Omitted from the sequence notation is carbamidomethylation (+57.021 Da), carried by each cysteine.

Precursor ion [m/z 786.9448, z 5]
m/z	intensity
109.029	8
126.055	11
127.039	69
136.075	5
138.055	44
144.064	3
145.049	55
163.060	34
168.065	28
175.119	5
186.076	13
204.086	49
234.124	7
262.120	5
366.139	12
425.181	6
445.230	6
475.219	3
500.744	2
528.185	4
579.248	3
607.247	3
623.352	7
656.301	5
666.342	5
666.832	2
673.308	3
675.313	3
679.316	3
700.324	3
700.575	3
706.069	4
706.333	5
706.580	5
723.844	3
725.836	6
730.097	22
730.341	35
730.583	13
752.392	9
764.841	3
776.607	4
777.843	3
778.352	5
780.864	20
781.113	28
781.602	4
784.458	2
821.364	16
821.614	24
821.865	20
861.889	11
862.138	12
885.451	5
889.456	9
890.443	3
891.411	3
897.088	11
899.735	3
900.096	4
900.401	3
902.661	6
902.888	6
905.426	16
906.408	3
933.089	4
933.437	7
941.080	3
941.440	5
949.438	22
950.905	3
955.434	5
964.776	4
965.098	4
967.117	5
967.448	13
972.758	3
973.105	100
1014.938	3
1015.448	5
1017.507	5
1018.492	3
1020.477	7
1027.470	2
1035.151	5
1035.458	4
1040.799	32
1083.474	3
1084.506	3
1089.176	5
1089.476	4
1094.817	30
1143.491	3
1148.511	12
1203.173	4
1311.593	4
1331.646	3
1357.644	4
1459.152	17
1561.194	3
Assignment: LDCRHEN[Glycan:HexNAc2Hex5]NTKDNSIQHEFSLTR
Estimated confidence: highly likely
Mods: an N-glycan of composition HexNAc2Hex5 on N7; Chemical formula: C157H252N40O75S; Calculated monoisotopic mass: 3929.6855 Da; Precursor error: +0.5 ppm; Explained intensity: 52%; Bond coverage: 7 of 21; Organism: Mus musculus; Measured neutral mass: 3929.688 Da; Order taken from the database: L1-K10, N12-I14, F18-T21
Explained peaks:
HexNAc fragment: 138.055
HexNAc fragment: 144.064
HexNAc-2H2O: 168.065
y1: 175.119
HexNAc-H2O: 186.076
HexNAc: 204.086
HexHexNAc: 366.139
y7(2+): 445.230
y8-17(2+): 500.744
Hex2HexNAc: 528.185
y5: 623.352
y11(2+): 666.342
Y0(4+): 679.316
y12(2+): 723.844
Y1(4+): 730.097
y6: 752.392
Y2(4+): 780.864
Y2(4+) isotope: 781.113
Y3(4+): 821.364
Y3(4+) isotope: 821.614
Y3(4+) 2nd isotope: 821.865
Y4(4+): 861.889
Y4(4+) isotope: 862.138
y7: 889.456
Y0(3+): 905.426
Y1(3+): 973.105
y8: 1017.507
Y2(3+): 1040.799
Y3(3+): 1094.817
y11: 1331.646
Y0(2+): 1357.644
Y1(2+): 1459.152

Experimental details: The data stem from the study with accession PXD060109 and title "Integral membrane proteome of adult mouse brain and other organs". The sample analysed here came from Mus musculus. Recorded for this sample: genotype: wild type; material: forebrain; extract: integral membrane fraction (carbonate-extracted); time: adult. enzyme=trypsin.